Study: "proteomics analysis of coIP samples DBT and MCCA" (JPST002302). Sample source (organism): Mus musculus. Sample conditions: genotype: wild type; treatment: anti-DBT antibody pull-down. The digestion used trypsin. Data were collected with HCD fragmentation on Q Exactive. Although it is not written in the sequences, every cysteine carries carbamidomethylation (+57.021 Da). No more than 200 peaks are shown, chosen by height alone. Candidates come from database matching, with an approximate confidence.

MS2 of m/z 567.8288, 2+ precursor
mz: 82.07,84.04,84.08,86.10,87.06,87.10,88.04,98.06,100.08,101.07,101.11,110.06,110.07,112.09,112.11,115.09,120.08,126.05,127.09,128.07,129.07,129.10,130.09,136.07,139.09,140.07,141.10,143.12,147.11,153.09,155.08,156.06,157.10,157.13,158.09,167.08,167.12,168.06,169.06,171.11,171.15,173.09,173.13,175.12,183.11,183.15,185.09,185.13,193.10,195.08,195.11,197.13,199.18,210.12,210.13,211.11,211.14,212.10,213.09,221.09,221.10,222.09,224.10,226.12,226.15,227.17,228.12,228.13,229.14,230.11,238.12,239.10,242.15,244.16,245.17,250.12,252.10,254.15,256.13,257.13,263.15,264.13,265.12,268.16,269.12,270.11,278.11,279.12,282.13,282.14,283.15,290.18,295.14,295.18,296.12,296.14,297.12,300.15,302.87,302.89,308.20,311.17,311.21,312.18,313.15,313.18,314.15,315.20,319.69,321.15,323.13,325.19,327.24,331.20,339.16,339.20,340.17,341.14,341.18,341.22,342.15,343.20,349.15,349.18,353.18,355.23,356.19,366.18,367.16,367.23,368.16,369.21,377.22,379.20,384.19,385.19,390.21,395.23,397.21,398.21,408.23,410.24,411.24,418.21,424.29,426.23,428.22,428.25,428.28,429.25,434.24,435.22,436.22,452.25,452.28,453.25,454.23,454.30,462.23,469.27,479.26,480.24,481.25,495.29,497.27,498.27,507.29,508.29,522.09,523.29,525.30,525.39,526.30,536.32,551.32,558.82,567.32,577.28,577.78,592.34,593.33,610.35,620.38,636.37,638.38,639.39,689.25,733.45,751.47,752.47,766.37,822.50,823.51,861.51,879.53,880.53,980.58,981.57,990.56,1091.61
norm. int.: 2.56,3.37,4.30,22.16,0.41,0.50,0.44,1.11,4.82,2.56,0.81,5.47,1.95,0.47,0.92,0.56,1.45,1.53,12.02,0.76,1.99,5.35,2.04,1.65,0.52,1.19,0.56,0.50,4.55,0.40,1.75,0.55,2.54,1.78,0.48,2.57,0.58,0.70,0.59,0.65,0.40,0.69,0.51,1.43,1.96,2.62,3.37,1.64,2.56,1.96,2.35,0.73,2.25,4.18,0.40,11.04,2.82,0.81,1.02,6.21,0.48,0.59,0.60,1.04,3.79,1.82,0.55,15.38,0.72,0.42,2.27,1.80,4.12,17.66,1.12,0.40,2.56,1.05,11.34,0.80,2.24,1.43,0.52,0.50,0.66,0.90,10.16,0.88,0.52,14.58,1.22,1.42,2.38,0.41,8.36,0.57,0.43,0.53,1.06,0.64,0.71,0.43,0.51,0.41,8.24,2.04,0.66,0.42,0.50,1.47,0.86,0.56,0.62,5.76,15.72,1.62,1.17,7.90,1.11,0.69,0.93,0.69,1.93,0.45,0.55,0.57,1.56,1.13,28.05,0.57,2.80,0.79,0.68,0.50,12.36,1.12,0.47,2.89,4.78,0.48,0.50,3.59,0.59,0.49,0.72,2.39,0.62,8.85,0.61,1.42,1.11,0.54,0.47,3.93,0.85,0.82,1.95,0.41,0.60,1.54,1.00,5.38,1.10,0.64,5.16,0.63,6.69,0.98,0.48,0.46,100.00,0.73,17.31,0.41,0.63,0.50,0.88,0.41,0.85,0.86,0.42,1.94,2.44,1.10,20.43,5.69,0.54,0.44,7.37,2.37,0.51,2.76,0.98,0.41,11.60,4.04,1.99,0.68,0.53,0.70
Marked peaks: 84.04 is Q-NH3 immonium; 84.08 is K-NH3 immonium; 86.10 is L/I immonium; 87.10 is L/I immonium 13C; 101.07 is Q immonium; 101.11 is K immonium; 127.09 is a1; 129.07 is internal-GA; 129.10 is y1-H2O; 130.09 is y1-NH3; 147.11 is y1; 155.08 is b1; 157.10 is internal-PS-CO; 157.13 is internal-AI-CO; 167.08 is internal-PS-H2O; 167.12 is internal-PP-CO; 183.15 is internal-LP-CO; 185.09 is internal-PS; 185.13 is internal-AI; 195.11 is internal-PP; 199.18 is internal-IL-CO; 211.14 is internal-LP; 212.10 is internal-TGA-H2O; 226.15 is y2-H2O; 227.17 is internal-IL; 228.13 is a2; 229.14 is a2 13C; 230.11 is internal-TGA; 238.12 is b2-H2O; 239.10 is b2-NH3; 242.15 is internal-GAI; 244.16 is y2; 245.17 is y2 13C; 254.15 is y5-H2O++; 256.13 is b2; 257.13 is b2 13C; 263.15 is y5++; 264.13 is internal-PPS-H2O; 282.14 is internal-PPS; 283.15 is internal-PPS 13C; 295.14 is b3-H2O; 296.12 is b3-NH3; 296.14 is b3-H2O 13C; 308.20 is internal-LPP; 313.15 is b3; 313.18 is y3-H2O; 314.15 is b3 13C; 319.69 is y6++; 331.20 is y3; 343.20 is internal-TGAI; 355.23 is internal-GAIL; 356.19 is a4; 366.18 is b4-H2O; 367.16 is b4-NH3; 367.23 is y7-H2O++; 368.16 is b4-NH3 13C; 379.20 is internal-PPSP; 384.19 is b4; 385.19 is b4 13C; 395.23 is internal-LPPS; 410.24 is y4-H2O; 411.24 is y4-H2O 13C; 428.25 is y4; 429.25 is y4 13C; 469.27 is a5; 479.26 is b5-H2O; 480.24 is b5-NH3; 481.25 is b5-NH3 13C; 497.27 is b5; 498.27 is b5 13C; 507.29 is y5-H2O; 508.29 is y5-H2O 13C; 525.30 is y5; 526.30 is y5 13C; 558.82 is p-H2O++; 592.34 is b6-H2O; 593.33 is b6-NH3; 610.35 is b6; 620.38 is y6-H2O; 638.38 is y6; 639.39 is y6 13C; 733.45 is y7-H2O; 751.47 is y7; 752.47 is y7 13C; 822.50 is y8; 823.51 is y8 13C; 861.51 is y9-H2O; 879.53 is y9; 880.53 is y9 13C; 980.58 is y10; 981.57 is y10 13C
Peptide: (+26.02)-QTGAILPPSPK (probable)
Mods: an acetaldehyde adduct on the N-terminus
Calculated monoisotopic mass: 1133.6445 Da
Intensity explained: 75%
Backbone bonds with an ion: 10 of 10
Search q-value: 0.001
Protein match: Lipoamide acyltransferase component of branched-chain alpha-keto acid dehydrogenase complex, mitochondrial (Dbt, P53395)
Location: 212-222
Measured neutral mass: 1133.643 Da
Order not fixed by the main ion series: none